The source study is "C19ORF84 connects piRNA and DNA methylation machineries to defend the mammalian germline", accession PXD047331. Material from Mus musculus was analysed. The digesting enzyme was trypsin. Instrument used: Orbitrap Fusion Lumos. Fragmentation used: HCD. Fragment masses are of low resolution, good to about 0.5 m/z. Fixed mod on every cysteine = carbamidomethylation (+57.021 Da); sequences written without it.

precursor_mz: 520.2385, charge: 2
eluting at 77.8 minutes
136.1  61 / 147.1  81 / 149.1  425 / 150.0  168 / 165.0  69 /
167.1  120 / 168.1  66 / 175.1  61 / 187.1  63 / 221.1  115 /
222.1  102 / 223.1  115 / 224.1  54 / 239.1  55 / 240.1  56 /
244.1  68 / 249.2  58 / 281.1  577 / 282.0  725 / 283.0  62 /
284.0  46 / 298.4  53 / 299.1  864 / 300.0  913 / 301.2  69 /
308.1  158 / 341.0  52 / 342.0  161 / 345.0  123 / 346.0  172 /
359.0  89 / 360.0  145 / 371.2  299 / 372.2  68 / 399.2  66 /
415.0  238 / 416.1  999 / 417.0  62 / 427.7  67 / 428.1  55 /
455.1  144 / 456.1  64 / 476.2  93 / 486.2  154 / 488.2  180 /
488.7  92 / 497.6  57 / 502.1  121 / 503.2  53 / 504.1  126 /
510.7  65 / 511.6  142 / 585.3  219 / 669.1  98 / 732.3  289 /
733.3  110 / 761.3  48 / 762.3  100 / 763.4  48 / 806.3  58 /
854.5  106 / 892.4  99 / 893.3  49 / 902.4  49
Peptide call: M[+15.9949]CFVDPVR [probable, 90%]
Modifications: oxidation on M1 | Molecular formula: C44H70N12O13S2 | Calculated mass: 1038.4627 Da | Error: -0.2 ppm | Bonds covered: 6 of 7 | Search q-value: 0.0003 | From protein: Zinc finger FYVE domain-containing protein 21 (Zfyve21, Q8VCM3) | Measured neutral mass: 1038.462 Da
Assigned peaks: 175.1 y1; 308.1 b2; 371.2 y3; 372.2 y3 M+1; 455.1 b3; 486.2 y4; 585.3 y5; 669.1 b5; 732.3 y6; 733.3 y6 M+1; 892.4 y7; 893.3 y7 M+1